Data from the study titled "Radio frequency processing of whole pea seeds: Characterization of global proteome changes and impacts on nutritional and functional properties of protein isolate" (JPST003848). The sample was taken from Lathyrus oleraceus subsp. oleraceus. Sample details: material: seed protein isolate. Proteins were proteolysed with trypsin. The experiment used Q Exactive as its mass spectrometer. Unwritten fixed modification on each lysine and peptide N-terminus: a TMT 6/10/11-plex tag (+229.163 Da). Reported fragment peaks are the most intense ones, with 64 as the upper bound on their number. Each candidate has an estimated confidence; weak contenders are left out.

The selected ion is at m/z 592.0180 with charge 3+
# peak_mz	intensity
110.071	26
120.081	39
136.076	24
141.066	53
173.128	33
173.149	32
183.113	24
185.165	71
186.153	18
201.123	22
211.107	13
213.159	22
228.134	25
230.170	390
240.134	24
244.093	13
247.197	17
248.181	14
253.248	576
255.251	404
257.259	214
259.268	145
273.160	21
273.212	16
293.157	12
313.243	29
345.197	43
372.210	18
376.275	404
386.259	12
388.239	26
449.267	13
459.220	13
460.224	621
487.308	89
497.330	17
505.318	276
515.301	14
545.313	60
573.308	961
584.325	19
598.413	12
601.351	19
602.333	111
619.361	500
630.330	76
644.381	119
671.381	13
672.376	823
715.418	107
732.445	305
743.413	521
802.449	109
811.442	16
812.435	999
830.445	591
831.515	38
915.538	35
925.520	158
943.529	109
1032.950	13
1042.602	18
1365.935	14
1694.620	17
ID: DDLVASLVLNEK, confident
Modified residues: only the fixed ones; Molecular formula: C73[13C]8H138N16[15N]2O25; Calculated mass: 1773.0290 Da; Matched intensity: 79%; Bond coverage: 11 of 11; Neutral mass: 1773.032 Da; Residues whose order the peaks leave open: none
Assignments: 173.128 SL-CO internal, 183.113 SL-H2O internal, 185.165 LV-CO internal, 201.123 SL internal, 213.159 LV internal, 228.134 LN internal, 230.170 whole tag, 244.093 NE internal, 345.197 b1, 376.275 y1, 460.224 b2, 487.308 y2-H2O, 505.318 y2, 545.313 a3, 573.308 b3, 601.351 y3-H2O, 602.333 y3-NH3, 619.361 y3, 644.381 a4, 672.376 b4, 715.418 a5, 732.445 y4, 743.413 b5, 802.449 a6, 812.435 b6-H2O, 830.445 b6, 831.515 y5, 915.538 a7, 925.520 b7-H2O, 943.529 b7, 1042.602 b8